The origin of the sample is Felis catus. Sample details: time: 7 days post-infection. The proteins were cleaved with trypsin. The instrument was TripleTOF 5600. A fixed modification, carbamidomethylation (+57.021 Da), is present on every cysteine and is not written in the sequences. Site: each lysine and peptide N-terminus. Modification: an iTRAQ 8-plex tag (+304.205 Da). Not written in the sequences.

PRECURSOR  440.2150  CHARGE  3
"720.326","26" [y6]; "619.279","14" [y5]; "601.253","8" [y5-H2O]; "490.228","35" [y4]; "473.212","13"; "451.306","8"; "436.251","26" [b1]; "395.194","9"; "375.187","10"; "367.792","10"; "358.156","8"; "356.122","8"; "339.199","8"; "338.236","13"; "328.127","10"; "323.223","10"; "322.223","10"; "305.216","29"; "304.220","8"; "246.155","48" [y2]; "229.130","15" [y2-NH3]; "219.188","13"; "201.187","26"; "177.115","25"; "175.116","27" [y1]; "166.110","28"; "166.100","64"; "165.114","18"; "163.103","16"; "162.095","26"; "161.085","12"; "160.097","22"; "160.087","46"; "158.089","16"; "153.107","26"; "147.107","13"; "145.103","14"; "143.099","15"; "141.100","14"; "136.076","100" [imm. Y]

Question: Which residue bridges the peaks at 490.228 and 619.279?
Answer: The residue mass of glutamate (E) is 129.043, which matches the gap of 129.051.

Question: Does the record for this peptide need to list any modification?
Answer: No.

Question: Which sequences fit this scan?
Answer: MYTEDEAR
Assignment confidence: firm, 99%

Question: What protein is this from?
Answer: Acylphosphatase (ACYP2, A0ABI7VQR1), residues 52 to 59.

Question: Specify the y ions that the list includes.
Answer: y1, y2, y4, y5 and y6.